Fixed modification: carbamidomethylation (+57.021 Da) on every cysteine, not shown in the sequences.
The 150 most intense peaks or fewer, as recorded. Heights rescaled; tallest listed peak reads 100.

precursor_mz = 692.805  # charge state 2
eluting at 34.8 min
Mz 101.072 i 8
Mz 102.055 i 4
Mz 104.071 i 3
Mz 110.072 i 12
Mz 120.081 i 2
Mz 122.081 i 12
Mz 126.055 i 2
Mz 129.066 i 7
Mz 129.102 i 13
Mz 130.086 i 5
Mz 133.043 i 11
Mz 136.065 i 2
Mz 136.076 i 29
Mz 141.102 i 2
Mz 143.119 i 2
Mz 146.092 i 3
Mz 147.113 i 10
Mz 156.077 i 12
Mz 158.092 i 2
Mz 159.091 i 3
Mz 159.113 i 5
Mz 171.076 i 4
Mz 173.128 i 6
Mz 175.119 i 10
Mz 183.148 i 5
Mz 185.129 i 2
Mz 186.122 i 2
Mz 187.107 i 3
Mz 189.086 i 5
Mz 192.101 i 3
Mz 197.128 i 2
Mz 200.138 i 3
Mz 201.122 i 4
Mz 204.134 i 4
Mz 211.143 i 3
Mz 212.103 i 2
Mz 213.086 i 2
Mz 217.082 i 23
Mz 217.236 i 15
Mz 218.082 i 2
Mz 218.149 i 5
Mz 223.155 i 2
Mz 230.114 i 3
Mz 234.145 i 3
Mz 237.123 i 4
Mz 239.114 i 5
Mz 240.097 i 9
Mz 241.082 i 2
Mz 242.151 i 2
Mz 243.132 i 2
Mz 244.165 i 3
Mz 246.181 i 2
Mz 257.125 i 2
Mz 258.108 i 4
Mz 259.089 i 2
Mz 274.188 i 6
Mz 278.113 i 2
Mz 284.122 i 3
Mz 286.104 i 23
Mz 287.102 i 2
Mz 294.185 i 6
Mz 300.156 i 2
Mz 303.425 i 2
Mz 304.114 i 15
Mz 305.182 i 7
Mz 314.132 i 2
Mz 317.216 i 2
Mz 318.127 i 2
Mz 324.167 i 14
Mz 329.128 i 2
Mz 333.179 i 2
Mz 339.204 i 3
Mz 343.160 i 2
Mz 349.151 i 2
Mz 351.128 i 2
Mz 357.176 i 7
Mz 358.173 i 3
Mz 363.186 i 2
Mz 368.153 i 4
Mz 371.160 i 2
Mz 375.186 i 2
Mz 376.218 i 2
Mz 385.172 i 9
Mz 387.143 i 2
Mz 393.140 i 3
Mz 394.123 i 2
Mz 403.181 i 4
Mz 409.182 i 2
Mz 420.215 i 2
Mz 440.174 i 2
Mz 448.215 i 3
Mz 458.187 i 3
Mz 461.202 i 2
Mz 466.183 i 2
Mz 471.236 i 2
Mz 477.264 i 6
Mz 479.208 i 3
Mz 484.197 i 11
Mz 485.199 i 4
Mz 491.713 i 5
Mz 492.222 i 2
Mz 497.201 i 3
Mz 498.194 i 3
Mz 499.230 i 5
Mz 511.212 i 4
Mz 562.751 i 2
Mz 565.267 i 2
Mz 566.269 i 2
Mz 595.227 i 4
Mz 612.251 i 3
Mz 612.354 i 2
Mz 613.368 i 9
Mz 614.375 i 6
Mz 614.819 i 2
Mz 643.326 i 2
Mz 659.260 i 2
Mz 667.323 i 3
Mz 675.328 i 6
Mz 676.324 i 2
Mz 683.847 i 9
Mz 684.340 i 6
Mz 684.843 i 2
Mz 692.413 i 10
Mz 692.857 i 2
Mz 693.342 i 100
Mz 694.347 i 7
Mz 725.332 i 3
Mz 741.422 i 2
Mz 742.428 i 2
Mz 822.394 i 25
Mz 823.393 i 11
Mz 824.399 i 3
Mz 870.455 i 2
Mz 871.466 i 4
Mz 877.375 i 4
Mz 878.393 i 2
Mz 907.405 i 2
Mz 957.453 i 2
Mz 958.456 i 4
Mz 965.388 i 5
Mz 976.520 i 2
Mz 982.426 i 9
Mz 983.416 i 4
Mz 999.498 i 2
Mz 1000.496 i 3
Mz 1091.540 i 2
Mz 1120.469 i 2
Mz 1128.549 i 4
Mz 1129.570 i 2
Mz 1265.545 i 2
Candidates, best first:
#1 TDSVCPLQCPAH [confident]
Mods: only the fixed ones
Monoisotopic mass: 1383.5911 Da
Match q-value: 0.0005
From protein: Mucin-2 (Fcgbp, E9Q9C6)
Peptide ends: one end was not made by the enzyme
Peak assignments: 101.072 Imm-Q; 110.072 Imm-H; 133.043 Imm-C(cam); 156.077 y1; 189.086 a2; 217.082 b2; 286.104 b3-H2O; 304.114 b3; 324.167 y3; 329.128 int(CPA); 339.204 int(PLQ); 375.186 a4; 385.172 b4-H2O; 403.181 b4; 484.197 y4; 485.199 y4 iso1; 491.713 y8 2+; 499.230 int(CPLQ); 595.227 y5-NH3; 612.251 y5; 667.323 int(PLQCPA); 725.332 y6; 822.394 y7; 823.393 y7 iso1; 824.399 y7 iso2; 965.388 y8-NH3; 982.426 y8; 1265.545 y11-H2O

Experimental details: Species listed for the study: Homo sapiens and Mus musculus. The digest was prepared with trypsin. Spectra were acquired by HCD fragmentation.